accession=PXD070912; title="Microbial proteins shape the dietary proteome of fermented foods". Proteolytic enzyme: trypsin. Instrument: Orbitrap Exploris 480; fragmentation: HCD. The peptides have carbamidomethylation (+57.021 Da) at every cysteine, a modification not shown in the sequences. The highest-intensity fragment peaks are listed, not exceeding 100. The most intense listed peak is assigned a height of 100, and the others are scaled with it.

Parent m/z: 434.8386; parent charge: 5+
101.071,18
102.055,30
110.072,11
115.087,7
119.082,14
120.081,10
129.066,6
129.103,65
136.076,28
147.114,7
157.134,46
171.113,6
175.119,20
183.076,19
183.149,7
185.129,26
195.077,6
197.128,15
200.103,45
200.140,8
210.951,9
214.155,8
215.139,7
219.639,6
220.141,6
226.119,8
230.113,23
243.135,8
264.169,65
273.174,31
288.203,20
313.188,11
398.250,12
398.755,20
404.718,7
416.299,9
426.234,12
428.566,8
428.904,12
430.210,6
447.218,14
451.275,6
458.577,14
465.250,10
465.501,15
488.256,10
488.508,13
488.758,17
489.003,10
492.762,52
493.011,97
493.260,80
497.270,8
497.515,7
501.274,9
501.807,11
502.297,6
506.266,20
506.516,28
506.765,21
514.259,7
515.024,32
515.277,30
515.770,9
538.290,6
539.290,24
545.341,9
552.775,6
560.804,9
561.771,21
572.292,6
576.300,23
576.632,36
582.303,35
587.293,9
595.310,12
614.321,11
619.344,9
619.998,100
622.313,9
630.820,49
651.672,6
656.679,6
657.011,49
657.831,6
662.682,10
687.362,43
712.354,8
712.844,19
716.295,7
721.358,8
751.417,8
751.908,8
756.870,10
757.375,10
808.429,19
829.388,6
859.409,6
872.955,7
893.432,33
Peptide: LAQIENKLSERNNDEKLR (firm)
Formula: C90H156N30O32; Theoretical neutral mass: 2169.1502 Da; Cleavages seen: 11 of 17; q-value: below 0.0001; Measured neutral mass: 2169.157 Da
Fragment annotation: imm. Q (101.071); imm. E (102.055); a2 (157.134); y1 (175.119); b2 (185.129); y3-17^2 (200.140); y4-18^2 (264.169); y4^2 (273.174); y2 (288.203); b3 (313.188); y3 (416.299); y11^3 (458.577); y12^3 (501.274); b5-17 (538.290); y13^3 (539.290); y4 (545.341); y14^3 (582.303); y15^3 (619.998); y10^2 (630.820); y16^3 (662.682); y11^2 (687.362); y13^2 (808.429); y14^2 (872.955)